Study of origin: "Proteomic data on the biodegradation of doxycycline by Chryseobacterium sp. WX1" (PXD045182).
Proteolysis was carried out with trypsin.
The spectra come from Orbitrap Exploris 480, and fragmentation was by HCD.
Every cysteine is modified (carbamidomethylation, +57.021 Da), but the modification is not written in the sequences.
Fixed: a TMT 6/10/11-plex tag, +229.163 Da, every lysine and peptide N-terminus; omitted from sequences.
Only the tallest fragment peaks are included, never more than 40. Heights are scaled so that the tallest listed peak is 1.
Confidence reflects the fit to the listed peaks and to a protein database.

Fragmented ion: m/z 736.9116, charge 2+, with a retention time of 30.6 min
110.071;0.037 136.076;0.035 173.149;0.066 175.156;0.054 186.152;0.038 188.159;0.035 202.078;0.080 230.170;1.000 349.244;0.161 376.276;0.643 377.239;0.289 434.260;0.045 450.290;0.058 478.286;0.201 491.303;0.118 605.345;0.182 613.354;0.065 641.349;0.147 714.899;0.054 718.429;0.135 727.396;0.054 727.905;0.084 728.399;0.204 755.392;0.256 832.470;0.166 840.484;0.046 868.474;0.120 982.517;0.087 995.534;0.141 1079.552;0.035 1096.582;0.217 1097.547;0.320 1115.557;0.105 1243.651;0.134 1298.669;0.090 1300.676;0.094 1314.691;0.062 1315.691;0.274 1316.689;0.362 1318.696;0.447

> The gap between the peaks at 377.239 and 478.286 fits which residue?
Observed difference: 101.047. Matching residue: threonine (T). Residue mass: 101.048.

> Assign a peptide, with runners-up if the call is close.
1) FTYNLNDK 99%

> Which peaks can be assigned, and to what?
{"136.076": "immonium Y", "230.170": "whole tag", "349.244": "a1", "376.276": "y1", "377.239": "b1", "450.290": "a2", "478.286": "b2", "491.303": "y2", "605.345": "y3", "613.354": "a3", "641.349": "b3", "718.429": "y4", "727.396": "a4", "727.905": "p-H2O²⁺", "728.399": "p-NH3²⁺", "755.392": "b4", "832.470": "y5", "840.484": "a5", "868.474": "b5", "982.517": "b6", "995.534": "y6", "1096.582": "y7", "1097.547": "b7"}

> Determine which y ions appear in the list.
y1, y2, y3, y4, y5, y6 and y7.

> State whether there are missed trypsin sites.
The peptide contains none.

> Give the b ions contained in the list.
b1, b2, b3, b4, b5, b6 and b7.